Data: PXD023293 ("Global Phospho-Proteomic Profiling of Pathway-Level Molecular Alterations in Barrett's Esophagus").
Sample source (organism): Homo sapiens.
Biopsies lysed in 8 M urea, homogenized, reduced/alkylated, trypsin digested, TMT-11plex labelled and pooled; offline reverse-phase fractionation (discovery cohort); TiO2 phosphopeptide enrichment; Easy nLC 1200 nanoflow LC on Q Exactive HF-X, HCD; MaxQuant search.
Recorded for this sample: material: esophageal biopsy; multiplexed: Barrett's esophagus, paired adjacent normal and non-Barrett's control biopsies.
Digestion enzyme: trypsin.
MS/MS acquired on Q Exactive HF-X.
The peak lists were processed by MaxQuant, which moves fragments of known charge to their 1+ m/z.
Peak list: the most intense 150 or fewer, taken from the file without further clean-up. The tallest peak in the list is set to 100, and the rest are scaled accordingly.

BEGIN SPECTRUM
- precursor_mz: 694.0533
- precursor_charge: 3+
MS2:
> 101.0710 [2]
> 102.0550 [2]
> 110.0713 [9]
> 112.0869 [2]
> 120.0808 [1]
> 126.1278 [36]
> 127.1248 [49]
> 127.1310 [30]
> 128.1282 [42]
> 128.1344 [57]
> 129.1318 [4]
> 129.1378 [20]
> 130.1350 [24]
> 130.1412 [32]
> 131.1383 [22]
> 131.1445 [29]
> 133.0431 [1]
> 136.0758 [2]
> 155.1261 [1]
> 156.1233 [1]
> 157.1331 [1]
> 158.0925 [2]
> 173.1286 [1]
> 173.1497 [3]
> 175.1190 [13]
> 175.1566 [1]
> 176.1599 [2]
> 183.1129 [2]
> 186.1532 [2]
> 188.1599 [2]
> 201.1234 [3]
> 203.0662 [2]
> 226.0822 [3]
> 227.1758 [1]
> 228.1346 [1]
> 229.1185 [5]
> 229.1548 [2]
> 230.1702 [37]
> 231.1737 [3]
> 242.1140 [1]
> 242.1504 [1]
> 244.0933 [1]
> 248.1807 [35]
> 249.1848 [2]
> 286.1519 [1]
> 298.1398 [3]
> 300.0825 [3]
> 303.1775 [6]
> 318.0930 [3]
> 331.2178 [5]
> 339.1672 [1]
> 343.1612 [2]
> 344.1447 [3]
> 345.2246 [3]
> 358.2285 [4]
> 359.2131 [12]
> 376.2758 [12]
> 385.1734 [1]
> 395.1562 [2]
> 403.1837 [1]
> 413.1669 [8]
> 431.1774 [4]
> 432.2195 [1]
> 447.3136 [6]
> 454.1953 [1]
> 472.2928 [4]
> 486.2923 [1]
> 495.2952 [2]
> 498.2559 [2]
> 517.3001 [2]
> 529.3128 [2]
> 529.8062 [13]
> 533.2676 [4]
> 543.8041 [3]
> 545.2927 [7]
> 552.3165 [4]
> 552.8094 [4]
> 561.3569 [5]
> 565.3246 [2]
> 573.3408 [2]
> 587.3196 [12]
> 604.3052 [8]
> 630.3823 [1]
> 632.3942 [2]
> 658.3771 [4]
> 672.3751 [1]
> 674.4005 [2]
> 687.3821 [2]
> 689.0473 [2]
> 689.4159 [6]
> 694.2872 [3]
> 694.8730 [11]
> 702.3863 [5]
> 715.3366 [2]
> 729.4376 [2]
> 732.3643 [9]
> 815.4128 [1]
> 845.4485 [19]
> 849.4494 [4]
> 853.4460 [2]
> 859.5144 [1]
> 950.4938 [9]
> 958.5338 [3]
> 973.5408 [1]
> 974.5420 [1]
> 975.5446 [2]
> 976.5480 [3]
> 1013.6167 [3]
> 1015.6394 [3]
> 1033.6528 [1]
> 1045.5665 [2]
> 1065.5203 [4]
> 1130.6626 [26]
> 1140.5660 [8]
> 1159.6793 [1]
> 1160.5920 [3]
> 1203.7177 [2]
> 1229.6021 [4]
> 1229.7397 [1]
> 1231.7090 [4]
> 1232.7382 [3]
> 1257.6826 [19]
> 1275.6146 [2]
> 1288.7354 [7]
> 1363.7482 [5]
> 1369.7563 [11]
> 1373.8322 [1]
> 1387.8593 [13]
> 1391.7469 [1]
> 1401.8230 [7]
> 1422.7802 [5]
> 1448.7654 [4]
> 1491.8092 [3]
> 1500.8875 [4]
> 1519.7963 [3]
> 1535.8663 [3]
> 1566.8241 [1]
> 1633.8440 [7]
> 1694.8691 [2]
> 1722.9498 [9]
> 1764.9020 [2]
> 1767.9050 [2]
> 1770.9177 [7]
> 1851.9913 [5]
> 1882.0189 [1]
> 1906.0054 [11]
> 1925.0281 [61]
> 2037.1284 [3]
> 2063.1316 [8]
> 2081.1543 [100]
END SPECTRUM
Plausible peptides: {"[TMT6plex]-EWLK[TMT6plex]DTC[Carbamidomethyl]GANAK[TMT6plex]": "99%"}
PTMs: a TMT 6/10/11-plex tag on the N-terminus, a TMT 6/10/11-plex tag on K4, carbamidomethylation on C7 and a TMT 6/10/11-plex tag on K12
Molecular formula: C83[13C]12H153N20[15N]3O26S
Share of listed intensity explained: 48%
Bond coverage: 11 of 11
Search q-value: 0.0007
Protein's organism: Homo sapiens
Order taken from the database: none
Peak identities: 102.06 -> E immonium, 126.13 -> tag reporter, 127.12 -> tag reporter, 127.13 -> tag reporter, 128.13 -> tag reporter, 128.13 -> tag reporter, 129.13 -> tag reporter, 129.14 -> tag reporter, 130.14 -> tag reporter, 130.14 -> tag reporter, 131.14 -> tag reporter, 131.14 -> tag reporter, 133.04 -> C(cam) immonium, 230.17 -> cleaved tag, 231.17 -> cleaved tag isotope, 331.22 -> a_1+, 359.21 -> b_1+, 376.28 -> y_1+, 447.31 -> y_2+, 517.30 -> a_2+, 533.27 -> y_8++, 545.29 -> b_2+, 561.36 -> y_3+, 630.38 -> a_3+, 632.39 -> y_4+, 658.38 -> b_3+, 689.42 -> y_5+, 849.45 -> y_6+, 950.49 -> y_7+, 1015.64 -> b_4+, 1065.52 -> y_8+, 1130.66 -> b_5+, 1203.72 -> a_6+, 1231.71 -> b_6+, 1363.75 -> a_7+, 1391.75 -> b_7+, 1422.78 -> y_9+, 1448.77 -> b_8+, 1491.81 -> a_9+, 1519.80 -> b_9+, 1535.87 -> y_10+, 1633.84 -> b_10+